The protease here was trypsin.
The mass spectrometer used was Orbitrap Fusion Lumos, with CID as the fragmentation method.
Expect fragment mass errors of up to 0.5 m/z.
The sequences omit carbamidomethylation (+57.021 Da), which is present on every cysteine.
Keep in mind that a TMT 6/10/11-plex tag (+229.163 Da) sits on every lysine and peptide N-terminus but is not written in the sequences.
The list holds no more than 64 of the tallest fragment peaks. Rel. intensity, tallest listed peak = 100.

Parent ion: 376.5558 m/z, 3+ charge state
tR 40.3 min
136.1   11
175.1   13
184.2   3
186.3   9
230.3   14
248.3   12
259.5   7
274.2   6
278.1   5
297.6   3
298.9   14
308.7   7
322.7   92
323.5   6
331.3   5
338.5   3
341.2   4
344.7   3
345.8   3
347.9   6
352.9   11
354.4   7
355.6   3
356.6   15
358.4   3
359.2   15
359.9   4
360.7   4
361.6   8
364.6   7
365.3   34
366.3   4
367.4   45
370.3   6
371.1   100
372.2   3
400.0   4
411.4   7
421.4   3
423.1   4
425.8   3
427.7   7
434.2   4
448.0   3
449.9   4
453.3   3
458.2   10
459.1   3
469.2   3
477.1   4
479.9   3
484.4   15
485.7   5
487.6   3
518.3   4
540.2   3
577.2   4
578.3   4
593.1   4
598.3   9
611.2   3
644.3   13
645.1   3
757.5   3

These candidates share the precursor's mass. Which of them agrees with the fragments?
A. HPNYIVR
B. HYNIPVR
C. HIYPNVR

B, sequence HYNIPVR.

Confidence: 99%
Peak identities: [(371.1, "y3"), (322.7, "b3^2"), (367.4, "b1"), (484.4, "y4"), (644.3, "b3"), (175.1, "y1"), (136.1, "immonium Y"), (186.3, "y3^2"), (598.3, "y5"), (274.2, "y2"), (645.1, "b3 M+1"), (757.5, "b4"), (372.2, "y3 M+1")]